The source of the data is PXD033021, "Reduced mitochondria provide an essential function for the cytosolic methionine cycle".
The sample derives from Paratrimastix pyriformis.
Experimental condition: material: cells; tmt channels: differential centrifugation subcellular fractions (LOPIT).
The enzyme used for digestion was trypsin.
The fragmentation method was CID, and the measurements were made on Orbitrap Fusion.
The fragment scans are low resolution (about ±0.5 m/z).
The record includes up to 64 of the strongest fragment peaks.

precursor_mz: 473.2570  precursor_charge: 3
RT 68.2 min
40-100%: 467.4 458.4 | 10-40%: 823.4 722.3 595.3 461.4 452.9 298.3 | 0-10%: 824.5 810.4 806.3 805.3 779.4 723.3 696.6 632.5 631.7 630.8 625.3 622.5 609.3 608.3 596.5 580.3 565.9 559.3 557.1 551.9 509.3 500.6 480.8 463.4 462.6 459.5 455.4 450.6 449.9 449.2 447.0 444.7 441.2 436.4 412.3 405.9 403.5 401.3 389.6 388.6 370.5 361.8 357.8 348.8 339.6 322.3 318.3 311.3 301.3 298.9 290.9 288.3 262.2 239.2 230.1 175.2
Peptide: [TMT6plex]-AC[Carbamidomethyl]FNTHGLIR
P(correct): 99%
Mods: a TMT 6/10/11-plex tag on the N-terminus and carbamidomethylation on C2; Molecular formula: C59[13C]4H101N18[15N]O16S; Mass error: -0.5 ppm; Explained intensity: 76%; Backbone bonds with an ion: 8 of 9; Protein: Importin subunit alpha-2 (PAPYR_2964, A0ABQ8UQL1); Protein positions: 21-30; Organism: Paratrimastix pyriformis; Residues the ladder does not order: A1-C2
Explained peaks: 175.2 y1 | 401.3 y3 | 458.4 y4 | 595.3 y5 | 298.3 y5(2+) | 696.6 y6 | 348.8 y6(2+) | 461.4 b2 | 608.3 b3 | 722.3 b4 | 823.4 b5 | 412.3 b5(2+) | 480.8 b6(2+) | 509.3 b7(2+) | 565.9 b8(2+) | 622.5 b9(2+) | 467.4 prec-18(3+) | 459.5 y4 13C | 462.6 b2 13C | 596.5 y5 13C | 609.3 b3 13C | 723.3 b4 13C | 824.5 b5 13C